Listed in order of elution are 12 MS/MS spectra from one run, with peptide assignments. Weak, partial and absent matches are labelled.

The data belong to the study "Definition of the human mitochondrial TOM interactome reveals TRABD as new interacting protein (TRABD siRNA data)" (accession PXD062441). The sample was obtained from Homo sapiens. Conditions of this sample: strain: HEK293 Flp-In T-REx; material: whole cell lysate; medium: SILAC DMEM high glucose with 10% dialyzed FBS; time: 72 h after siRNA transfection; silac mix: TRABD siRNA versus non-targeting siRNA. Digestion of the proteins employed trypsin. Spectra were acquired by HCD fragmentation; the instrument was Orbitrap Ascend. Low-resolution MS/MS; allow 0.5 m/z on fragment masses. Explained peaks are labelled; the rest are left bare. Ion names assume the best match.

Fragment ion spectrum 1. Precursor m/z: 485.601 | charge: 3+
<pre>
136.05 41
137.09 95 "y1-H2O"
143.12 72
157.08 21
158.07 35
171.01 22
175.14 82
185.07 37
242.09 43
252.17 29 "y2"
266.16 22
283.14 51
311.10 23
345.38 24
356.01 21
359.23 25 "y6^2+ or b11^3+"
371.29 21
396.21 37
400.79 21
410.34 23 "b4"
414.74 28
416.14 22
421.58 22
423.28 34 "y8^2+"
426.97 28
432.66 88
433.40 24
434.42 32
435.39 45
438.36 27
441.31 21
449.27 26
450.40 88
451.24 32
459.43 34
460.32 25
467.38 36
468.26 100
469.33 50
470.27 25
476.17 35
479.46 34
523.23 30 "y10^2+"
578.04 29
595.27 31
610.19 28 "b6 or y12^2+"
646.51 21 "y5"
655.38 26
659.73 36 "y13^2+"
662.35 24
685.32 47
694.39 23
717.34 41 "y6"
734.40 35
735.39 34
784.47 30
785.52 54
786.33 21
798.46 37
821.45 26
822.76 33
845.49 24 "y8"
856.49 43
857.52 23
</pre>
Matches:
- K(+8)VSSAEGAAK(+8)EEPK(+8) (50%)
- other (50%)

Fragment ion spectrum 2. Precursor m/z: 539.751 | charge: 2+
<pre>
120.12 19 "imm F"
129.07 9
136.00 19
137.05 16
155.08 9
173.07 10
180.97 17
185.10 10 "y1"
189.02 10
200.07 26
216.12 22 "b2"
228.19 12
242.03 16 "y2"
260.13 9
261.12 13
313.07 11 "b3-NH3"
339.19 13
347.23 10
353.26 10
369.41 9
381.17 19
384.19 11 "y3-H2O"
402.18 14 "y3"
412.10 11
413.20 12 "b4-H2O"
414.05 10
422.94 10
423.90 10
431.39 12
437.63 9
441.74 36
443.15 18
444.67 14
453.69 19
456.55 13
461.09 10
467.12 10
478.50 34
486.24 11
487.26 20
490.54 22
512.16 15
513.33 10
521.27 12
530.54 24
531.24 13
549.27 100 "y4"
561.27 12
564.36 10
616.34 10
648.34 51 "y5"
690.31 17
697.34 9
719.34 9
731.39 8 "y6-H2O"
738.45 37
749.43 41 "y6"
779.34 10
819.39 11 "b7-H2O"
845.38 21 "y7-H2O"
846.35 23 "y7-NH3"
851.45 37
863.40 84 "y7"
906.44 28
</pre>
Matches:
- SQNTVFC(cam)GR(+10) (99%)
Modified residues: carbamidomethylation on C7 and a heavy SILAC label on R9
Share of listed intensity explained: 38%
Residues the ladder does not order: S1-Q2

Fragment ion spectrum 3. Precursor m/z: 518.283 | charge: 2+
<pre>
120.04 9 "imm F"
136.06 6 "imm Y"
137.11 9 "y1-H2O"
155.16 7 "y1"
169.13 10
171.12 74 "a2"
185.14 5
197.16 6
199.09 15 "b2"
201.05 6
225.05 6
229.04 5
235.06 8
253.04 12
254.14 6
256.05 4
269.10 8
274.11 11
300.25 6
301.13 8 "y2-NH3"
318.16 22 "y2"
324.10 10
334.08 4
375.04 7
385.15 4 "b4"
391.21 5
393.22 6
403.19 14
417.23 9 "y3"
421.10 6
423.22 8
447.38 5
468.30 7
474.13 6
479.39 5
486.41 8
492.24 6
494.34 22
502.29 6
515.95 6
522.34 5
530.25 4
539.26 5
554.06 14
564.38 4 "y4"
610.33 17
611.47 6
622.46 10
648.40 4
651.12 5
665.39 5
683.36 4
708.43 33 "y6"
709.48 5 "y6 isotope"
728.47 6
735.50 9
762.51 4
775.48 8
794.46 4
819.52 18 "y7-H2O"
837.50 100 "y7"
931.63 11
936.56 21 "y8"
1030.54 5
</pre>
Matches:
- VVEGSFVYK(+8) (99%)
Modified residues: a heavy SILAC label on K9
Share of listed intensity explained: 50%
Residues the ladder does not order: none

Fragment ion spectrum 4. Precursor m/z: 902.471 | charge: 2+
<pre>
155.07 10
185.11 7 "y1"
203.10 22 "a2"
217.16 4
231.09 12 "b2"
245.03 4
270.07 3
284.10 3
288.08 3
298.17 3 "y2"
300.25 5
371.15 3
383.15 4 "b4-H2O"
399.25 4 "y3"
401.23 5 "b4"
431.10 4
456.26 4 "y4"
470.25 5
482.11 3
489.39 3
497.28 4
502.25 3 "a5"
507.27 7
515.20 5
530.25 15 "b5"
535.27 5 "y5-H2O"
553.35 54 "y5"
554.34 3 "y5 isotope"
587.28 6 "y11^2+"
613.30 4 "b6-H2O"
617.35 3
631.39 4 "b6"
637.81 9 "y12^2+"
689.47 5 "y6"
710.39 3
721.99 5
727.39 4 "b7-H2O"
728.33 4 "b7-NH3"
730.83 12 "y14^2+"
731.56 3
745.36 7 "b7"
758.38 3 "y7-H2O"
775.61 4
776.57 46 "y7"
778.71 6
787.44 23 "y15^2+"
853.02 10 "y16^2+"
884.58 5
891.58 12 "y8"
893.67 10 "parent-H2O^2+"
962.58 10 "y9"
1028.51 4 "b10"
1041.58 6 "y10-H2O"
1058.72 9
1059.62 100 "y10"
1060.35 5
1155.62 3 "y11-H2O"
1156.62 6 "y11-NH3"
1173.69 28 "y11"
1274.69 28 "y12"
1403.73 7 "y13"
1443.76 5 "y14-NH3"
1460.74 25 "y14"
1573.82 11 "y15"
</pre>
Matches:
- VMLGETNPADSK(+8)PGTIR(+10) (99%)
Modified residues: a heavy SILAC label on K12 and a heavy SILAC label on R17
Share of listed intensity explained: 83%
Residues the ladder does not order: none

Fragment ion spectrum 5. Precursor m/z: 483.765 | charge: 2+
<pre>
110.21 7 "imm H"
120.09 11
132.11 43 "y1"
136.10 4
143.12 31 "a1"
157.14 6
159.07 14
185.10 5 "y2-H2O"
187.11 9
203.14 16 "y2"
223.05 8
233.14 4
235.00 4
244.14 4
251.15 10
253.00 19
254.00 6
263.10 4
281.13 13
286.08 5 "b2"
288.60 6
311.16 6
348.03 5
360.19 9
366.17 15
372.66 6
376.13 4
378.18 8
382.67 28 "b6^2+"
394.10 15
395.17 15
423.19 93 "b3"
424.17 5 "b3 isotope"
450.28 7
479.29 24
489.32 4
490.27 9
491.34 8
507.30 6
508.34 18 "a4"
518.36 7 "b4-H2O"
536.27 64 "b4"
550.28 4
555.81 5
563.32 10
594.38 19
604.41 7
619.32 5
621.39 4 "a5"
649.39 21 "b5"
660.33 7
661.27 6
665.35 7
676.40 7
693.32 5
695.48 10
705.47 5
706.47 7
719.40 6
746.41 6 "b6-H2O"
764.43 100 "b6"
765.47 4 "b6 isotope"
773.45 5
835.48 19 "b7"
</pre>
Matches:
- (cam)-IDHILDAL (70%)
- other (30%)

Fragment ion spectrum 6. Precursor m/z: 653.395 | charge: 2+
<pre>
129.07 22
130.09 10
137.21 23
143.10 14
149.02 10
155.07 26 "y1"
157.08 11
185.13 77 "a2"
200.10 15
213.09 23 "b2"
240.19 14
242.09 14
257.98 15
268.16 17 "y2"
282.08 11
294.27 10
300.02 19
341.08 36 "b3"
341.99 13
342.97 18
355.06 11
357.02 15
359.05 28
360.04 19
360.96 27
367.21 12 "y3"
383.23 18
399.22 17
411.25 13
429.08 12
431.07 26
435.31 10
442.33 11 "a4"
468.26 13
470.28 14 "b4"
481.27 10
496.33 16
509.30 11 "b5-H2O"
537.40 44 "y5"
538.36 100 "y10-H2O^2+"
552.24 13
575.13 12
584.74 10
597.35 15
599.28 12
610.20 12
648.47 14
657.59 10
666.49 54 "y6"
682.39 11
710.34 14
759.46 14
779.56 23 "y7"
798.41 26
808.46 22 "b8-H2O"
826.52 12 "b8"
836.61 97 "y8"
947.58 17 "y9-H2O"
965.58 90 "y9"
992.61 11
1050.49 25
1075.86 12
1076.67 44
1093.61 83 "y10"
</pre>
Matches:
- VIQEGLEGLVLK(+8) (99%)
Modified residues: a heavy SILAC label on K12
Share of listed intensity explained: 52%
Residues the ladder does not order: V1-I2

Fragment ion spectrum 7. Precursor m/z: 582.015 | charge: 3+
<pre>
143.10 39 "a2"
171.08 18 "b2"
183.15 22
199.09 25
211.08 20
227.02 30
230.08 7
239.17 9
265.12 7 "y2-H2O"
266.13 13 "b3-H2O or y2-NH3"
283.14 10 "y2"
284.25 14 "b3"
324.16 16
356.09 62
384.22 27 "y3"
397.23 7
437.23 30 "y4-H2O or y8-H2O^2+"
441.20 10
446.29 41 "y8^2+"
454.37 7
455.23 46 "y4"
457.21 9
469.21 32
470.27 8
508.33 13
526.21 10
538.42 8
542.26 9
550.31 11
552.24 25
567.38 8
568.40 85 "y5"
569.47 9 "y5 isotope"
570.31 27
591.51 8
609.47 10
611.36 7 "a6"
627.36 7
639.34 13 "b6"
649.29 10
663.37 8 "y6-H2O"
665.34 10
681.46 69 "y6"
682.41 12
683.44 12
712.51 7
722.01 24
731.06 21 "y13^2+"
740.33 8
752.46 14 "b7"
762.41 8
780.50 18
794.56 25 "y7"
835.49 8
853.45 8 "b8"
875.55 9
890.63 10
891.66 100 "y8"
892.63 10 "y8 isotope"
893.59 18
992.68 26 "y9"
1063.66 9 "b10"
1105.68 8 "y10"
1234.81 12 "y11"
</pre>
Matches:
- GLLPEELTPLILATQK(+8) (99%)
Modified residues: a heavy SILAC label on K16
Share of listed intensity explained: 55%
Residues the ladder does not order: G1-L2, P4-E5, Q15-K16

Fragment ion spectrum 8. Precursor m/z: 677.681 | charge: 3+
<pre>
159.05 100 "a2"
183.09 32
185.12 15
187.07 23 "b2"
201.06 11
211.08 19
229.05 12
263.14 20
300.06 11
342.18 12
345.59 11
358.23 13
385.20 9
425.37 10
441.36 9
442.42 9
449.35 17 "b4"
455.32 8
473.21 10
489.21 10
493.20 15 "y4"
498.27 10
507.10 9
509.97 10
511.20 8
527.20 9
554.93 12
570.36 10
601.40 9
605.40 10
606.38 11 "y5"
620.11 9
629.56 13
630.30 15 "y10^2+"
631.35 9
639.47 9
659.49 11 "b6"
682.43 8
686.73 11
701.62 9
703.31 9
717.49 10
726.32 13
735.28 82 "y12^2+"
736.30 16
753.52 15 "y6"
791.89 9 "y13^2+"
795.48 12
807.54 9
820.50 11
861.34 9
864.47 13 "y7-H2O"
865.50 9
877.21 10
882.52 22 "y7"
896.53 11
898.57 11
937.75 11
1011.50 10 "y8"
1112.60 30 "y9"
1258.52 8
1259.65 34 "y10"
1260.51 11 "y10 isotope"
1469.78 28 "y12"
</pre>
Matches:
- SVFDIPIFTEEFLNHSK(+8) (99%)
Modified residues: a heavy SILAC label on K17
Share of listed intensity explained: 46%
Residues the ladder does not order: S1-V2, F3-D4, N14-K17

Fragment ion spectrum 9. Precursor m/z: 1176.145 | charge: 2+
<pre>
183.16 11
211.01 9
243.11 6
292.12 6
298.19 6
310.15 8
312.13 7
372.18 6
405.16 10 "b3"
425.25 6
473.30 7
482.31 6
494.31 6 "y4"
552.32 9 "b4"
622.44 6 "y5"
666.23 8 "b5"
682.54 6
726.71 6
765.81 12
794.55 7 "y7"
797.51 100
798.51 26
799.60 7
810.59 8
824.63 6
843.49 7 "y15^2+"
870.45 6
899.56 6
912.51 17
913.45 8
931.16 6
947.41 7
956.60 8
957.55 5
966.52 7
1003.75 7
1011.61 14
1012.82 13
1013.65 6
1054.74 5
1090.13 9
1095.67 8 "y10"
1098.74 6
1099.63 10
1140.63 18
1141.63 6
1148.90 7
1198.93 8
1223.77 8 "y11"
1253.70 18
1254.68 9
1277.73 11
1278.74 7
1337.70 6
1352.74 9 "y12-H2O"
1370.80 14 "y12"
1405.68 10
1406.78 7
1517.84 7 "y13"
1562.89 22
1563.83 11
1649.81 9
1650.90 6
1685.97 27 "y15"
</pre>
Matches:
- LYQFNPAFFQTTVTAQILLK(+8) (90%)
Modified residues: a heavy SILAC label on K20
Share of listed intensity explained: 19%
Residues the ladder does not order: L1-Q3, P6-A7, T11-V13, T14-A15, I17-K20

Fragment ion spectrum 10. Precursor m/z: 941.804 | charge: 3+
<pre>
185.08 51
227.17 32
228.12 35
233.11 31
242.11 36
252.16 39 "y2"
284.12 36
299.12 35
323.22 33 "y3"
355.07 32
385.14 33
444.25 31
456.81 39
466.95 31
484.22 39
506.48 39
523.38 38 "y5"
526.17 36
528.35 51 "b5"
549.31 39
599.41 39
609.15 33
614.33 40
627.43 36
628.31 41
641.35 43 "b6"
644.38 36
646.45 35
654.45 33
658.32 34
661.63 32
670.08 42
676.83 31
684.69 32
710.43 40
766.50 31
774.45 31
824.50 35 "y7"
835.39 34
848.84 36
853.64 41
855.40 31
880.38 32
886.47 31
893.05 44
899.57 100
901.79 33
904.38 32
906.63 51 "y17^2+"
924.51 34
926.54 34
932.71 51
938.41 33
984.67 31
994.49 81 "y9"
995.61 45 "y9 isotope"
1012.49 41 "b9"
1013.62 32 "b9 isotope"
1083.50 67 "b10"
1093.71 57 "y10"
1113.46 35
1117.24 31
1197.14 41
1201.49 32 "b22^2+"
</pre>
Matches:
- DGHFALEELAQAGYEVVGLDWTVAPK(+8) (99%)
Modified residues: a heavy SILAC label on K26
Share of listed intensity explained: 26%
Residues the ladder does not order: D1-A5, E7-L9, Q11-V16, G18-L19, D20-W21, P25-K26

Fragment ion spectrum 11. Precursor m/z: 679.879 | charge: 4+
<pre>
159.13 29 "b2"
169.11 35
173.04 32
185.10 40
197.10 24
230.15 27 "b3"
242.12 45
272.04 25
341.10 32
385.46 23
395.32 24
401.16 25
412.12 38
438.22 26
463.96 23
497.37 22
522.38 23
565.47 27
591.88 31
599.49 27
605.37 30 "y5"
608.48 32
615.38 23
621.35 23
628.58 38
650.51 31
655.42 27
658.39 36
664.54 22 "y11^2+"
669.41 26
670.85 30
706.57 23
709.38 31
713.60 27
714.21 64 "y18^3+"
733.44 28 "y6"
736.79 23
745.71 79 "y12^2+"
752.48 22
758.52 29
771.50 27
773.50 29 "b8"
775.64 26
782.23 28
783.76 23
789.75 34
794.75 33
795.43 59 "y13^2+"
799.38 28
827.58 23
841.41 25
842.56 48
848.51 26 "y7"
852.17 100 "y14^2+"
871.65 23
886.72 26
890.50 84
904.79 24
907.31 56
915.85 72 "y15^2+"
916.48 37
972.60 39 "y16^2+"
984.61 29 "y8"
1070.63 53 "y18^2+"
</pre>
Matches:
- TGAFSIPVIQIVYETLK(+8)DQQEGK(+8)K(+8) (99%)
Modified residues: a heavy SILAC label on K17, a heavy SILAC label on K23 and a heavy SILAC label on K24
Share of listed intensity explained: 32%
Residues the ladder does not order: T1-G2, F4-I6, P7-V8, E14-L16, Q20-K24

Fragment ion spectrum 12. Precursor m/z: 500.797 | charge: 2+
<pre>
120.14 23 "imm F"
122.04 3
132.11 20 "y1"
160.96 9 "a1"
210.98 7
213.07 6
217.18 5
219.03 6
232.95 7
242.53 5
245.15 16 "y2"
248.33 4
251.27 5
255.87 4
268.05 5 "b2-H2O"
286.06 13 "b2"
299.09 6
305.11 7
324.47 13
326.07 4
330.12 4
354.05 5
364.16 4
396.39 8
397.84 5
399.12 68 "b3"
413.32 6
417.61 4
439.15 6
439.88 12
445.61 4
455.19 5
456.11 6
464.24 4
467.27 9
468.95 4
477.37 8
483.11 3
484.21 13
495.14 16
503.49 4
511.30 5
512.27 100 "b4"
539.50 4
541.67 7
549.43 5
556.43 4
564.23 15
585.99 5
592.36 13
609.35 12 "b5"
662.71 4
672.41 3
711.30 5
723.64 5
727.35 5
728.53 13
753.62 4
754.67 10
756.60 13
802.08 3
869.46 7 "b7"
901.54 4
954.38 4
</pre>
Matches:
- (cam)-MPIIPFLL (70%)
- other (30%)